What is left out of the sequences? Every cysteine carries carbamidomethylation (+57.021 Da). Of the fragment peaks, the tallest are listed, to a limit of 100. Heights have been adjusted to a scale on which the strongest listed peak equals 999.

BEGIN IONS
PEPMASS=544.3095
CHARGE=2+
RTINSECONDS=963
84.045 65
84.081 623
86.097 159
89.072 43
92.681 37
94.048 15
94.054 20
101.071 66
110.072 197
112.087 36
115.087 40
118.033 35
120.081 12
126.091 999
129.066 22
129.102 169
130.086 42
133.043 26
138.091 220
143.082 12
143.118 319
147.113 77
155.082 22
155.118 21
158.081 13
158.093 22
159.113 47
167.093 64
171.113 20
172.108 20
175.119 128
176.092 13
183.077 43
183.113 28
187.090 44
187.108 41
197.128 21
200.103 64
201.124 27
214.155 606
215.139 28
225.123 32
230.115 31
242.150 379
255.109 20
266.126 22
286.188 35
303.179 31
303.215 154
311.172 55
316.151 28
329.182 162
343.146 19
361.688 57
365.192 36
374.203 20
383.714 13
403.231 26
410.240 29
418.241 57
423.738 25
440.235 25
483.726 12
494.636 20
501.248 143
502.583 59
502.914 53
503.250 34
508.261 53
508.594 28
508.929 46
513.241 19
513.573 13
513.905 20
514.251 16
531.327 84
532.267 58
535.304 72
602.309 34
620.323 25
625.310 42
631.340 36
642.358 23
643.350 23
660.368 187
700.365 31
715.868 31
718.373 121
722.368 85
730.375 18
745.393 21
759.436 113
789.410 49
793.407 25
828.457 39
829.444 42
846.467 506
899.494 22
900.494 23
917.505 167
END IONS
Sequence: K(ac)ASVEIDRK (confidence 0.90)
Chemical formula: C46H82N14O16
Mass error: +1.0 ppm
Cleavages seen: 8 of 8
Observed mass: 1086.604 Da
Order not shown by the fragments: none
Assigned peaks:
- E-H2O immonium, 84.045
- K-NH3 immonium, 84.081
- L/I immonium, 86.097
- R-NH3 immonium, 112.087
- K(ac)-NH3 immonium, 126.091
- y(1)-H2O, 129.102
- y(1)-NH3, 130.086
- a(1), 143.118
- y(1), 147.113
- internal-SV-CO, 159.113
- internal-SV, 187.108
- a(2), 214.155
- b(2)-NH3, 225.123
- b(2), 242.150
- y(2)-NH3, 286.188
- y(2), 303.215
- b(3)-H2O, 311.172
- internal-SVE, 316.151
- b(3), 329.182
- b(4)-H2O, 410.240
- y(3), 418.241
- y(7)²⁺, 423.738
- y(4), 531.327
- p-H2O²⁺, 535.304
- y(5)-H2O, 642.358
- y(5), 660.368
- y(6), 759.436
- y(7)-H2O, 828.457
- y(7)-NH3, 829.444
- y(7), 846.467
- y(8)-H2O, 899.494
- y(8)-H2O+i, 900.494
- y(8), 917.505

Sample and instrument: Sample conditions: method: data-dependent acquisition. Proteolysis was carried out with trypsin. For these spectra the fragmentation method was HCD.